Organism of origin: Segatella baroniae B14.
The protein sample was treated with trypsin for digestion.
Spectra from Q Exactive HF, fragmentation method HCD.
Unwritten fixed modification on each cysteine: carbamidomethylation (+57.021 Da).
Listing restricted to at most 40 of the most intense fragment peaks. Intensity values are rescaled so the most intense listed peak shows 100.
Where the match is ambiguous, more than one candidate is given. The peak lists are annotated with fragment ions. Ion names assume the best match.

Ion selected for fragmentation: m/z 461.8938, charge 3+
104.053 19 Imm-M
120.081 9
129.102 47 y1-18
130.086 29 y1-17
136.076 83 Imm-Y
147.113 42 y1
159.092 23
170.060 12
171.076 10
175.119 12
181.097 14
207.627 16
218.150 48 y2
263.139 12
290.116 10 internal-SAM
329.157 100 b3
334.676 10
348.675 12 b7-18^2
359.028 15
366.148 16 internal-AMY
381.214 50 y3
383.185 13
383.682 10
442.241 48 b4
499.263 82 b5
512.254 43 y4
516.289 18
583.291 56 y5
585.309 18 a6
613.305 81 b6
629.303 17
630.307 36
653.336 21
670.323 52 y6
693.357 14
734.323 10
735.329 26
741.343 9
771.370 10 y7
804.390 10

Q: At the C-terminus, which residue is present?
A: The residue is lysine (K).

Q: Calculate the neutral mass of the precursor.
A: 1382.660 Da [(m/z − 1.00728) × 3].

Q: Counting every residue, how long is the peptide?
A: 13 residues in total.

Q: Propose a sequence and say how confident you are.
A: RGDIGNTSAMYAK [almost certain, 99%]

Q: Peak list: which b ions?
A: b3, b4, b5 and b6.